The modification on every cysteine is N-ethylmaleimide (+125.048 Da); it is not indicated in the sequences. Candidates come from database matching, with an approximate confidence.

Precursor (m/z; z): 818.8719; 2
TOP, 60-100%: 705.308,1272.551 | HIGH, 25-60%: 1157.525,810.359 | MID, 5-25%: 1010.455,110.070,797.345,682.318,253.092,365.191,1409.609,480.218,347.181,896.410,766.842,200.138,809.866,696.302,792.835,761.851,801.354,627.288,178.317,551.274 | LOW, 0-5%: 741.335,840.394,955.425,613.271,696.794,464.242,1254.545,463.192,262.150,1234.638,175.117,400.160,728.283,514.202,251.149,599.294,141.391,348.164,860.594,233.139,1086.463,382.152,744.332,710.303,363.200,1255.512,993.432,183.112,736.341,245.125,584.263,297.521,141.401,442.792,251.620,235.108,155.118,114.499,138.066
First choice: NLHDFNVDMSTTSR
Match probability: 0.99
Competing matches: -
Formula: C67H105N21O25S; Calculated mass: 1635.7311 Da; Intensity explained: 88%; Bonds covered: 13 of 13; Stretches of unproven order: none
Ions assigned:
- y1, 175.117
- y2, 262.150
- y3, 363.200
- y4, 464.242
- y5, 551.274
- y6, 682.318
- y7, 797.345
- y8, 896.410
- y9, 1010.455
- y10, 1157.525
- y11, 1272.551
- y12, 1409.609
- y12 2+, 705.308
- y13 2+, 761.851
- b3, 365.191
- b4, 480.218
- b5, 627.288
- b6, 741.335
- b7, 840.394
- b8, 955.425
- b9, 1086.463
- y2-NH3, 245.125
- y9-NH3, 993.432
- y11-H2O, 1254.545
- y11-NH3, 1255.512
- y12-H2O 2+, 696.302
- y12-NH3 2+, 696.794
- b3-H2O, 347.181
- b3-NH3, 348.164
- b4-NH3, 463.192
- a2, 200.138
- a5, 599.294
- precursor-H2O 2+, 809.866
- precursor-NH3 2+, 810.359
- int. LH, 251.149
- int. HD, 253.092
- int. HDF, 400.160
- int. HDFN, 514.202
- imm(H), 110.070

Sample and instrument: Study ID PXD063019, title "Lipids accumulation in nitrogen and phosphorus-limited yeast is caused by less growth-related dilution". Species in the dataset: Yarrowia lipolytica and Rhodotorula toruloides. Sample conditions: strain: IFO0880; material: cells; method: label-free data-dependent acquisition, Orbitrap Fusion Lumos. The proteins underwent trypsin digestion. The peptide ions were fragmented by HCD.